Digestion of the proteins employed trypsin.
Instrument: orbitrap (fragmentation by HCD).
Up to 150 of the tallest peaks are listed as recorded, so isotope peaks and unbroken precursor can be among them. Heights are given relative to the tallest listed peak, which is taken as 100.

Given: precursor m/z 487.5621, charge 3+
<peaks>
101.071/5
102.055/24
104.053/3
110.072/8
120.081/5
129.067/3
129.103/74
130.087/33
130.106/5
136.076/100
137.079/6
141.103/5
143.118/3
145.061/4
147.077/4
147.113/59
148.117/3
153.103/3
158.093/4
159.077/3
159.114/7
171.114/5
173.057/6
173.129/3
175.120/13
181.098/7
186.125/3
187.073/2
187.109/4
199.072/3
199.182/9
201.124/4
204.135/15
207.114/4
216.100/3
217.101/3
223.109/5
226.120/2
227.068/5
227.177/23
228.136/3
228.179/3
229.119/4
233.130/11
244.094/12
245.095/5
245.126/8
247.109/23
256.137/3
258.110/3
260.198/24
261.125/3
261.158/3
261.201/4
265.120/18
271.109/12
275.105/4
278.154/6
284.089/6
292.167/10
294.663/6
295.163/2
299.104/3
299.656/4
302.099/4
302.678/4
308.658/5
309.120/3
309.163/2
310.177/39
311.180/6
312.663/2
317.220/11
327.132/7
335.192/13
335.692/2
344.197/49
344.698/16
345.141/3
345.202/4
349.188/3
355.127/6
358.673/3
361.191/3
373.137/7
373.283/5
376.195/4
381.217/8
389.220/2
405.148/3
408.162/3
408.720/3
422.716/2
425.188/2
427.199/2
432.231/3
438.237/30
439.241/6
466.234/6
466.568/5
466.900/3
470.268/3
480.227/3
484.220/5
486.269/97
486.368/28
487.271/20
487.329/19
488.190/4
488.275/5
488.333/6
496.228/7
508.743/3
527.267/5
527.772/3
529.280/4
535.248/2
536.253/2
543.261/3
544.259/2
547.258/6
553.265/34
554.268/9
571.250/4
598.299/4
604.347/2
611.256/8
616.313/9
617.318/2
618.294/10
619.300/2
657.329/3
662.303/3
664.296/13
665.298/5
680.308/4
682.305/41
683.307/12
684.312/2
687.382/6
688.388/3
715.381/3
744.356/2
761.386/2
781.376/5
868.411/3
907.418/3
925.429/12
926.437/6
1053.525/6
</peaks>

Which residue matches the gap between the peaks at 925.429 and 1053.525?
Observed difference: 128.096. Matching residue: lysine (K). Residue mass: 128.095.

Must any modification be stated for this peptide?
Yes. Modification list: oxidation on M1 and deamidation on N9.

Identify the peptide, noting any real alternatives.
M(+15.99)PYKGSVEN(+0.98)GAYK (prob. 85%); or MP(+15.99)YKGSVEN(+0.98)GAYK (prob. 10%)

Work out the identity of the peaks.
102.055 is immonium E, 104.053 is immonium M, 129.103 is y1-H2O, 130.087 is y1-NH3, 130.106 is y1-H2O isotope, 136.076 is immonium Y, 137.079 is immonium Y isotope, 147.077 is y2-NH3++, 147.113 is y1, 148.117 is y1 isotope, 181.098 is b2-CH4SO, 217.101 is a2, 244.094 is N(+0.98)GA internal, 245.095 is N(+0.98)GA internal isotope, 284.089 is EN(+0.98)G-H2O internal, 292.167 is y2-H2O, 302.099 is EN(+0.98)G internal, 310.177 is y2, 311.180 is y2 isotope, 349.188 is YKG internal, 373.137 is EN(+0.98)GA internal, 381.217 is y3, 389.220 is PYK internal, 408.162 is b3, 438.237 is y4, 439.241 is y4 isotope, 466.234 is precursor-CH4SO+++, 466.568 is precursor-CH4SO+++ isotope, 466.900 is precursor-CH4SO+++ 2nd isotope, 527.267 is y10++, 527.772 is y10++ isotope, 529.280 is b5-CH4SO, 553.265 is y5, 554.268 is y5 isotope, 616.313 is b6-CH4SO, 617.318 is b6-CH4SO isotope, 657.329 is y12++, 662.303 is b6-H2O, 664.296 is y6-H2O, 665.298 is y6-H2O isotope, 680.308 is b6, 682.305 is y6, 683.307 is y6 isotope, 684.312 is y6 2nd isotope, 715.381 is b7-CH4SO, 781.376 is y7, 868.411 is y8, 907.418 is y9-H2O, 925.429 is y9, 926.437 is y9 isotope, 1053.525 is y10